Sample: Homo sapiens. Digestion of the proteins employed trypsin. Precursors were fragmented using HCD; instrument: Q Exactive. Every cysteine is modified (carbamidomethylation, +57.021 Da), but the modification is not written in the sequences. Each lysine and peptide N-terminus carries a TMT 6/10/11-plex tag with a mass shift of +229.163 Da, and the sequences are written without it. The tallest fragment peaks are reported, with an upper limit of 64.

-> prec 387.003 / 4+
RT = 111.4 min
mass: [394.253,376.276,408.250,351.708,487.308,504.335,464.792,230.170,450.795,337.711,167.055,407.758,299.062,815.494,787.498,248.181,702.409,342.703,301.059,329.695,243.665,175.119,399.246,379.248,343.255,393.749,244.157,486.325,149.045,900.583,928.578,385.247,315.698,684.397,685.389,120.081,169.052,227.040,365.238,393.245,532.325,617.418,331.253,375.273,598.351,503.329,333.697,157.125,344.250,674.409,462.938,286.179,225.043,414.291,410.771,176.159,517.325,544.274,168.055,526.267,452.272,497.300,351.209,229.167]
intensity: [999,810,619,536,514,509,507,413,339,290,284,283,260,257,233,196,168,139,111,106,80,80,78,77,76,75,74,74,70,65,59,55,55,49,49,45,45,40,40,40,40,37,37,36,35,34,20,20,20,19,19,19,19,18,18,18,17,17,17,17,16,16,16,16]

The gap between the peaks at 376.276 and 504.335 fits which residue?
The two peaks differ by 128.059; this matches glutamine (Q), residue mass 128.059.

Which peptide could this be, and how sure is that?
RQTSILIQK, probability 99%

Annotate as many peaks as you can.
230.170 is whole tag, 244.157 is y2-NH3 2+, 342.703 is b4-H2O 2+, 351.708 is b4 2+, 376.276 is y1, 399.246 is b5-H2O 2+, 408.250 is b5 2+, 464.792 is b6 2+, 486.325 is y2-H2O, 487.308 is y2-NH3, 497.300 is b2-NH3, 504.335 is y2, 598.351 is b3-NH3, 617.418 is y3, 684.397 is b4-H2O, 685.389 is b4-NH3, 702.409 is b4, 787.498 is a5, 815.494 is b5, 900.583 is a6, 928.578 is b6

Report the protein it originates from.
Serine protease inhibitor Kazal-type 1 (SPINK1, P00995), residues 67 to 75.

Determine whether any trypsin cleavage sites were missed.
1 in total, after R1.

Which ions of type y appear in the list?
y1, y2 and y3.